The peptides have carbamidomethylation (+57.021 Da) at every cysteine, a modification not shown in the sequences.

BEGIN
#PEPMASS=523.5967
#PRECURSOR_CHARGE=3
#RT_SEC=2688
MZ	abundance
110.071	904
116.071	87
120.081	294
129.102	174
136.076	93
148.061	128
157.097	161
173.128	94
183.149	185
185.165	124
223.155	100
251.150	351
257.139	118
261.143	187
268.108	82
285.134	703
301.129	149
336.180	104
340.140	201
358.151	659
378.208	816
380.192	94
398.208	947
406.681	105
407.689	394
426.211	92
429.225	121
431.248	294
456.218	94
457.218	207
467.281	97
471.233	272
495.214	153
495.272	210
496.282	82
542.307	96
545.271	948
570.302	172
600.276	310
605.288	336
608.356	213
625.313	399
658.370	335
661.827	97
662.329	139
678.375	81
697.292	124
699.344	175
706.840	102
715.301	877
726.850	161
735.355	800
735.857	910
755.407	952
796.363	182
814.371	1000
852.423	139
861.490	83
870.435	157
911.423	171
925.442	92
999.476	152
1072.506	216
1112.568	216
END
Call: VGYHLEDPLFHLE
Confidence: 0.99
Elemental formula: C74H105N17O21; Calculated mass: 1567.7671 Da; Share of listed intensity explained: 72%; Observed mass: 1567.768 Da
Peaks accounted for: 110.07 [imm(H)], 120.08 [imm(F)], 129.10 [a2], 136.08 [imm(Y)], 148.06 [y1], 157.10 [b2], 223.16 [internal HL-28], 251.15 [internal HL], 257.14 [internal FH-28], 261.14 [y2], 285.13 [internal FH], 301.13 [internal YH], 358.15 [internal GYH], 378.21 [y6^2+], 380.19 [y3-18], 407.69 [b7^2+], 429.23 [a4], 456.22 [b8^2+], 457.22 [b4], 471.23 [internal GYHL], 495.21 [internal HLED], 495.27 [internal PLFH], 496.28 [internal PLFH iso1], 542.31 [a5], 545.27 [y4], 570.30 [b5], 608.36 [internal PLFHL], 625.31 [y10^2+], 699.34 [b6], 706.84 [y11^2+], 735.36 [y12^2+], 735.86 [y12^2+ iso1], 755.41 [y6], 796.36 [b7-18], 814.37 [b7], 852.42 [y7-18], 870.44 [y7], 911.42 [b8], 999.48 [y8], 1112.57 [y9]

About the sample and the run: Conditions of this sample: run type: standard; material: synthetic tryptic peptide pool. MS instrument: Orbitrap Fusion ETD | fragmentation: HCD. Material: synthetic peptides.